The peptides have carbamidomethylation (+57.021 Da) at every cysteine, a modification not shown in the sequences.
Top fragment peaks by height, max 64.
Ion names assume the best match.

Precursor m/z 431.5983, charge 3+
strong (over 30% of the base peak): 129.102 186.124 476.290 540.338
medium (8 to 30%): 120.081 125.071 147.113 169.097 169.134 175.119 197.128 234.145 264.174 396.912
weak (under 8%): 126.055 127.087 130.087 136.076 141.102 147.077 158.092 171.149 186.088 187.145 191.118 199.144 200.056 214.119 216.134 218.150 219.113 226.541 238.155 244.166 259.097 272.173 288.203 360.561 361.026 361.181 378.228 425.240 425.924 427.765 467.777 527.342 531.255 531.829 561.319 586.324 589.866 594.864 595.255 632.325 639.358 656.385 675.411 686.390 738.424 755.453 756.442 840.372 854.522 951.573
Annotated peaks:
ion	m/z
y1-NH3	158.092
internal PV-CO	169.134
internal VV-CO	171.149
y1	175.119
a2	186.124
internal PV	197.128
internal VV	199.144
b2	214.119
y4++	264.174
y2	272.173
y9+++	360.561
y6++	378.228
internal PVVE	425.240
precursor-NH3+++	425.924
y7++	427.765
y8-NH3++	467.777
y8++	476.290
y4	527.342
y9-NH3++	531.829
y9++	540.338
y10++	589.866
y5-NH3	639.358
y5	656.385
y6-NH3	738.424
y6	755.453
y7	854.522
y8	951.573
Matches:
1) NVKPVVEVRPR (secure)
Molecular formula: C57H101N19O15 | Monoisotopic mass: 1291.7725 Da | Backbone bonds with an ion: 9 of 10 | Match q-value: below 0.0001 | Taxon: Fervidobacterium pennivorans | Neutral mass: 1291.773 Da | Residues the ladder does not order: V8-R9

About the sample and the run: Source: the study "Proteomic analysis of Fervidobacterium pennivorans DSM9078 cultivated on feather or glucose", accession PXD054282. This sample is of Fervidobacterium pennivorans DSM 9078 origin. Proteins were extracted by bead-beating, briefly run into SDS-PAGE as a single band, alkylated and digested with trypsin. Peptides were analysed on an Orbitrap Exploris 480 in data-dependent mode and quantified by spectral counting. Digestion: trypsin. Data acquired on Orbitrap Exploris 480.